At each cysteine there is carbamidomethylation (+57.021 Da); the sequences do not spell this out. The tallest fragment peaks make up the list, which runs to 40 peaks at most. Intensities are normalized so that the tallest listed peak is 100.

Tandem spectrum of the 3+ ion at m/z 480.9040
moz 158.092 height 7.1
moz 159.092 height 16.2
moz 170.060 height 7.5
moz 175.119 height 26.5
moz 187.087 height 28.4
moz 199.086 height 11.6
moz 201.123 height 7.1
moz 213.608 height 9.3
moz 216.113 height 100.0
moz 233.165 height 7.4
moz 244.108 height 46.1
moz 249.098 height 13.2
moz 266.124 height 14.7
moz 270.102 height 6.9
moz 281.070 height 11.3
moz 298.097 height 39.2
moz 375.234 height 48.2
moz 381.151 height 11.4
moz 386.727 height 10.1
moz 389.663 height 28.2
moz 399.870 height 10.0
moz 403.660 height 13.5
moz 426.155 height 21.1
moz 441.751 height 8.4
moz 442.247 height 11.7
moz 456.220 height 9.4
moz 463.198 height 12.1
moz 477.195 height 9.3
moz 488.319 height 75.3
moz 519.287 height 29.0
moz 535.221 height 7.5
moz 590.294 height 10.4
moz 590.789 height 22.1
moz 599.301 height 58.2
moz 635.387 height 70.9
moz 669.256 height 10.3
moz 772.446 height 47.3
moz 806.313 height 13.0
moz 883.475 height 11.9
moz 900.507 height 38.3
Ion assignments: {"y(1)-NH3": 158.092, "imm(W)": 159.092, "y(1)": 175.119, "internal LS": 201.123, "a(2)": 216.113, "b(2)": 244.108, "internal HQ": 266.124, "internal CH-CO": 270.102, "internal CH": 298.097, "y(3)": 375.234, "y(6)++": 386.727, "y(9)+++": 399.870, "b(6)++": 403.660, "internal CHQ": 426.155, "y(7)-H2O++": 441.751, "y(7)-NH3++": 442.247, "b(7)++": 477.195, "y(4)": 488.319, "y(8)++": 519.287, "y(9)-H2O++": 590.294, "y(9)-NH3++": 590.789, "y(9)++": 599.301, "y(5)": 635.387, "b(5)": 669.256, "y(6)": 772.446, "b(6)": 806.313, "y(7)-NH3": 883.475, "y(7)": 900.507}
Leading candidate: GWCHQHFLSLR
Match probability: 0.99
Not ruled out: none found
Calculated monoisotopic mass: 1439.6881 Da
Intensity explained: 83%
Backbone bonds with an ion: 8 of 10
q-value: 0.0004
Precursor neutral mass: 1439.690 Da

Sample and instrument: The sample: organism: Botrytis cinerea; strain: B05.10; material: mycelium; genotype: wild type; medium: YEPD; extract: anti-lactyllysine enriched tryptic peptides. Enzyme used for proteolysis: trypsin. Instrument and fragmentation method: Q Exactive HF, HCD.